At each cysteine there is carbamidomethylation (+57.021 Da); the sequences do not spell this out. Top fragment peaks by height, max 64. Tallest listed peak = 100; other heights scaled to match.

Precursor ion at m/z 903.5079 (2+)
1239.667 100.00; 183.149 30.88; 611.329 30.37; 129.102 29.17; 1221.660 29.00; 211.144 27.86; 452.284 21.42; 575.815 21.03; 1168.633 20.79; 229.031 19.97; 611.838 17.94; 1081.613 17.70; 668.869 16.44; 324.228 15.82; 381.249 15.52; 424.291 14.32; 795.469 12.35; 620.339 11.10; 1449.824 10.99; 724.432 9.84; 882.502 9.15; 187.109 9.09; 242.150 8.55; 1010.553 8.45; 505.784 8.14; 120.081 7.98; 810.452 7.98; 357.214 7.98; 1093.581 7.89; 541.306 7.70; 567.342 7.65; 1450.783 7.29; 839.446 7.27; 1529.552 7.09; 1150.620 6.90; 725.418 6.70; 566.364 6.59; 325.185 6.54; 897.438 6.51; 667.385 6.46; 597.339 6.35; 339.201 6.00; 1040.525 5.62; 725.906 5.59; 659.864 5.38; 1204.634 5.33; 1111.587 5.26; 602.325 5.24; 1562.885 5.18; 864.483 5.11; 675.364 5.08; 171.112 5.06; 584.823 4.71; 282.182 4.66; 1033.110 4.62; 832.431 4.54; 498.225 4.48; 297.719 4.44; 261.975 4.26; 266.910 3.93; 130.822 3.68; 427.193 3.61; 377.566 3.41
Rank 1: KPVQISAASQASAPILGAP 99%
Elemental formula: C80H136N22O25; Monoisotopic mass: 1805.0047 Da; Precursor error: -1.9 ppm; Bonds covered: 12 of 18; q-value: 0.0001; Source protein: Microtubule-associated protein 6 (MAP6, Q96JE9); Position in protein: 176-194; Species: Homo sapiens; Measured neutral mass: 1805.001 Da
Labelled peaks:
| m/z | ion |
|---|---|
| 1239.67 | b13 |
| 183.15 | int(PI-CO) |
| 611.33 | b13-H2O(2+) |
| 1221.66 | b13-H2O |
| 211.14 | int(PI) |
| 452.28 | int(PILGA) |
| 575.82 | b12-H2O(2+) |
| 1168.63 | b12 |
| 1081.61 | b11 |
| 668.87 | b14(2+) |
| 324.23 | int(PIL) |
| 381.25 | int(PILG) |
| 795.47 | b8 |
| 620.34 | b13(2+) |
| 1449.82 | b15 |
| 724.43 | b7 |
| 882.50 | b9 |
| 187.11 | y2 |
| 242.15 | int(QI) |
| 1010.55 | b10 |
| 505.78 | b10(2+) |
| 810.45 | b17(2+) |
| 357.21 | y4 |
| 541.31 | b11(2+) |
| 567.34 | y6 |
| 1150.62 | b12-H2O |
| 725.42 | y8 |
| 566.36 | b5 |
| 325.19 | int(PVQ) |
| 339.20 | y4-H2O |
| 659.86 | b14-H2O(2+) |
| 1562.89 | b16 |
| 864.48 | b9-H2O |
| 171.11 | int(LG) |
| 584.82 | b12(2+) |
| 282.18 | int(API) |

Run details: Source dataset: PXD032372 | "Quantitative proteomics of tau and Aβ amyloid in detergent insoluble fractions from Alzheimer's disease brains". The biological material was derived from Homo sapiens. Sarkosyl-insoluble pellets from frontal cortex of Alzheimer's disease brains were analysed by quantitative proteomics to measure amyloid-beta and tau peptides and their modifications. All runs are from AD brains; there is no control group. Recorded for this sample: material: frontal cortex; clinical group: Alzheimer's disease. The peptides result from digestion with Lys-N. MS/MS on Orbitrap Eclipse, fragmentation by HCD.